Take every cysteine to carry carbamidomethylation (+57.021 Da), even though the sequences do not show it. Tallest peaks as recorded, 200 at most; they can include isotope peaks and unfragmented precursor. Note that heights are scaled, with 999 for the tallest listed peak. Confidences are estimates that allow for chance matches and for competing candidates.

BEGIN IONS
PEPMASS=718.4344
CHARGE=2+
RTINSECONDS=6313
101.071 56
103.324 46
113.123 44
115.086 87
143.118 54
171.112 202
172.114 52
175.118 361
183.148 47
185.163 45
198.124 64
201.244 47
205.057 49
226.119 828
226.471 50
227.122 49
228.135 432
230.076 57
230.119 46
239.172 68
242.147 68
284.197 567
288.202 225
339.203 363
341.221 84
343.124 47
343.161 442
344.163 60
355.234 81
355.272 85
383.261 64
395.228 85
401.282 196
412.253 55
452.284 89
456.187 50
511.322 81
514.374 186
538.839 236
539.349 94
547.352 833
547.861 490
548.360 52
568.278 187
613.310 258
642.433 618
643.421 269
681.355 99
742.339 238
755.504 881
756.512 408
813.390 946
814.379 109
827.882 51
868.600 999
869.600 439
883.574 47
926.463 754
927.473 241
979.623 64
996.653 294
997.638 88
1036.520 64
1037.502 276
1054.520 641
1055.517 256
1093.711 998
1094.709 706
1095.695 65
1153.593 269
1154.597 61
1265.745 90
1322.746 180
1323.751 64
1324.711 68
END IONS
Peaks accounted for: 175.118 = y1 +R, 288.202 = y2 +I, 401.282 = y3 +L, 514.374 = y4 +L, 642.433 = y5 +Q, 755.504 = y6 +I, 868.600 = y7 +L, 996.653 = y8 +Q, 1093.711 = y9 +P, 547.352 = y9++, 1265.745 = y11 +GD, 171.112 = b2 +IG, 228.135 = b3 +G, 343.161 = b4 +D, 568.278 = b6 +PQ, 681.355 = b7 +L, 979.623 = y8-NH3, 538.839 = y9-NH3++, 143.118 = a2, 198.124 = internal PQ-CO, 226.119 = internal PQ, 230.076 = internal GGD, 242.147 = internal QL, 339.203 = internal PQL, 355.234 = internal QLI, 452.284 = internal PQLI, 101.071 = immonium Q, 172.114 = b2 isotope, 227.122 = internal PQ isotope, 344.163 = b4 isotope, 756.512 = y6 isotope, 869.600 = y7 isotope, 1094.709 = y9 isotope
Rank 1: IGGDPQLIQLLIR
Confidence in the match: 0.99
PTMs: none; Backbone bonds with an ion: 11 of 12; From protein: Phosphate system positive regulatory protein PHO81 (PHO81, P17442); Observed mass: 1434.854 Da; Order not fixed by the main ion series: I1-G2

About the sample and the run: The specimen is from Saccharomyces cerevisiae. The sample: strain: S288c (ATCC 204508); material: tryptic digest of whole cells with spiked-in protein digests; spike-in mixture: sample 1. The digest was prepared with trypsin. Instrument: Q Exactive (fragmentation by HCD).